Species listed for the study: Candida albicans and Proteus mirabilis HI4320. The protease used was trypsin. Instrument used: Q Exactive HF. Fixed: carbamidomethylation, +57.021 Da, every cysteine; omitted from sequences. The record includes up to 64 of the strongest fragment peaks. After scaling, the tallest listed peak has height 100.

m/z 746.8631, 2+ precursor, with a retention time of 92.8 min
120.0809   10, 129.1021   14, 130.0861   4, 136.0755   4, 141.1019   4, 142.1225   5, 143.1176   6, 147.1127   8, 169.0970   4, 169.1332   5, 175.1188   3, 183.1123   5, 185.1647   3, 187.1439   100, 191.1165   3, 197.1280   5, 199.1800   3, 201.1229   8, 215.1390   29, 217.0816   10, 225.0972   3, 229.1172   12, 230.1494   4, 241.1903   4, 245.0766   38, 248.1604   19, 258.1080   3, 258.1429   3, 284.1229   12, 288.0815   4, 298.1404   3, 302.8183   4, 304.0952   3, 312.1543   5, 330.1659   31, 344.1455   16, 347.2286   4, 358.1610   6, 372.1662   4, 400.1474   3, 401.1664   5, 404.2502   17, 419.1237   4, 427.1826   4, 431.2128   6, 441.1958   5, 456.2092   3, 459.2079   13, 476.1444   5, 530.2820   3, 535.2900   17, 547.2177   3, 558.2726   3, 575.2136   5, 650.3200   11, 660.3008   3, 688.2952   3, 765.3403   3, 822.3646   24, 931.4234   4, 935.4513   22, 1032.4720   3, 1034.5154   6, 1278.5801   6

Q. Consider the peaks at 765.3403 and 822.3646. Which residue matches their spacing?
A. The separation is 57.0243, consistent with glycine (G) at residue mass 57.0215.

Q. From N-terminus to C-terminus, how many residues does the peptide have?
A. Number of residues: 14.

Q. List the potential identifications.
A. TLDEVLGDDMGVTK (very high)

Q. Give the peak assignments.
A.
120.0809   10 unknown, 129.1021   14 y1-H2O, 130.0861   4 y1-NH3, 136.0755   4 unknown, 141.1019   4 unknown, 142.1225   5 unknown, 143.1176   6 unknown, 147.1127   8 y1, 169.0970   4 unknown, 169.1332   5 unknown, 175.1188   3 unknown, 183.1123   5 internal VT-H2O, 185.1647   3 unknown, 187.1439   100 a2, 191.1165   3 unknown, 197.1280   5 b2-H2O, 199.1800   3 unknown, 201.1229   8 internal VT, 215.1390   29 b2, 217.0816   10 internal DE-CO, 225.0972   3 unknown, 229.1172   12 internal LD, 230.1494   4 y2-H2O, 241.1903   4 unknown, 245.0766   38 internal DE, 248.1604   19 y2, 258.1080   3 unknown, 258.1429   3 internal GVT, 284.1229   12 unknown, 288.0815   4 internal GDD, 298.1404   3 unknown, 302.8183   4 unknown, 304.0952   3 internal DMG, 312.1543   5 b3-H2O, 330.1659   31 b3, 344.1455   16 internal DEV, 347.2286   4 y3, 358.1610   6 internal LDE, 372.1662   4 unknown, 400.1474   3 unknown, 401.1664   5 internal LGDD, 404.2502   17 y4, 419.1237   4 internal GDDM, 427.1826   4 unknown, 431.2128   6 a4, 441.1958   5 b4-H2O, 456.2092   3 unknown, 459.2079   13 b4, 476.1444   5 unknown, 530.2820   3 a5, 535.2900   17 y5, 547.2177   3 unknown, 558.2726   3 b5, 575.2136   5 unknown, 650.3200   11 y6, 660.3008   3 unknown, 688.2952   3 unknown, 765.3403   3 y7, 822.3646   24 y8, 931.4234   4 unknown, 935.4513   22 y9, 1032.4720   3 unknown, 1034.5154   6 y10, 1278.5801   6 y12

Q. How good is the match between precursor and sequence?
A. The error is -0.7 ppm, given a calculated m/z of 746.8636.

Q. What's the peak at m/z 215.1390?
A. You are looking at b2 at m/z 215.1390, which corresponds to the first 2 residues (TL), charge 1+.

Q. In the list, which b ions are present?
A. b2, b3, b4 and b5.

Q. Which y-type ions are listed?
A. y1, y2, y3, y4, y5, y6, y7, y8, y9, y10 and y12.